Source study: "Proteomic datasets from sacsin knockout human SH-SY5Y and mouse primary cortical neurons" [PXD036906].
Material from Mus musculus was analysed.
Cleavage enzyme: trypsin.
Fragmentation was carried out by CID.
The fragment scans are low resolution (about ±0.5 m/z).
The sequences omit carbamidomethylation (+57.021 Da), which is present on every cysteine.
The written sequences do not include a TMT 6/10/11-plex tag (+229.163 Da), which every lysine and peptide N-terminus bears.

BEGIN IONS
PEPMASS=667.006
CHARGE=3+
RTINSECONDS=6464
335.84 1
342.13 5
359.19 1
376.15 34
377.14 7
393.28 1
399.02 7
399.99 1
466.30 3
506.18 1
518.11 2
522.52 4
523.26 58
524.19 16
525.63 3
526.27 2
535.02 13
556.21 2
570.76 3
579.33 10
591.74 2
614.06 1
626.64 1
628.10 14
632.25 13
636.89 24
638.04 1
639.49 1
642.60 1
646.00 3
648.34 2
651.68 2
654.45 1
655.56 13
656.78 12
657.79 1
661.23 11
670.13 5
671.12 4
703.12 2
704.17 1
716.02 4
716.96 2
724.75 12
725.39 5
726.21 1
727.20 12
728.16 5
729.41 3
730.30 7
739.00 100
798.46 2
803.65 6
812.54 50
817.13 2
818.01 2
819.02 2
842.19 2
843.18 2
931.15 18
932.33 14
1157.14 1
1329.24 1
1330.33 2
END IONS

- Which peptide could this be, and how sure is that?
  YYFNNPEDGFFK 99%

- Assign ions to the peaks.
  * 739.00 = b10++
* 523.26 = y2
* 812.54 = b11++
* 376.15 = y1
* 636.89 = b8++
* 931.15 = b5
* 524.19 = y2 13C
* 628.10 = b8-H2O++ or b8-NH3++
* 535.02 = y7++
* 727.20 = y4
* 661.23 = prec-H2O+++
* 579.33 = b7++
* 377.14 = y1 13C
* 670.13 = y3
* 728.16 = y4 13C
* 525.63 = y7-H2O++
* 842.19 = y5
* 817.13 = b4